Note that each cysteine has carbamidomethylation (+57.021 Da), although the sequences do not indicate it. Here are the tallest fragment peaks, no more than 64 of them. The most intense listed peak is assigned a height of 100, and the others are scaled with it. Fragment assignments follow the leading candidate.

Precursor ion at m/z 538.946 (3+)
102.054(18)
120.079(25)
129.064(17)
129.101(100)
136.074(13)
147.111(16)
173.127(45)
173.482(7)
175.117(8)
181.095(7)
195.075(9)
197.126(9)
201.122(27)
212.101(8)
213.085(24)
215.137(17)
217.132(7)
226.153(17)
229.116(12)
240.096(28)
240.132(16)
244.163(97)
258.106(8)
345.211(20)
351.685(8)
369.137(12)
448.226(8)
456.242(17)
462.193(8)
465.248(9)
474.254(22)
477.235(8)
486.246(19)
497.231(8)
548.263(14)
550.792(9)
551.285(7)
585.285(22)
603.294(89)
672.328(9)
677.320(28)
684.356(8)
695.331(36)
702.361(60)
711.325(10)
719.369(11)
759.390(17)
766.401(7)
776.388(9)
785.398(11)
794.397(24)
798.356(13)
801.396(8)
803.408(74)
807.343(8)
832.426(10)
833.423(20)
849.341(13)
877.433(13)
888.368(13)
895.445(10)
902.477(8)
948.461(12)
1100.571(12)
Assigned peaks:
102.054: a(1)
129.101: y(1)-H2O
147.111: y(1)
173.127: int(TV-CO)
201.122: int(TV)
226.153: y(2)-H2O
229.116: y(4)-NH3++
240.096: b(2)-H2O
244.163: y(2)
258.106: b(2)
345.211: y(3)
351.685: y(6)++
369.137: b(3)-H2O
448.226: b(8)-H2O++
456.242: y(4)-H2O
474.254: y(4)
497.231: b(4)-H2O
550.792: y(10)++
585.285: y(5)-H2O
603.294: y(5)
677.320: b(12)-H2O++
684.356: y(6)-H2O
695.331: b(6)-H2O
702.361: y(6)
785.398: y(7)-H2O
794.397: b(7)-H2O
803.408: y(7)
895.445: b(8)-H2O
902.477: y(8)
1100.571: y(10)
Proposed peptides:
  EQEKPTVTVEETPK (confidence 99%)
Molecular formula: C69H115N17O27
Intensity explained: 68%
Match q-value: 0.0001
Probable second peptide in the scan: KTGQAEGFSYTDANK, 3+, precursor 539.59. Ions: y(5) 548.263, b(7) 672.328, y(6) 711.325, y(7) 798.356

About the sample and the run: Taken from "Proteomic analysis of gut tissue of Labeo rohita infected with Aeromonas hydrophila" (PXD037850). The sample comes from Labeo rohita. Protein cleavage by trypsin. MS2 spectra: HCD, acquired on Orbitrap Fusion.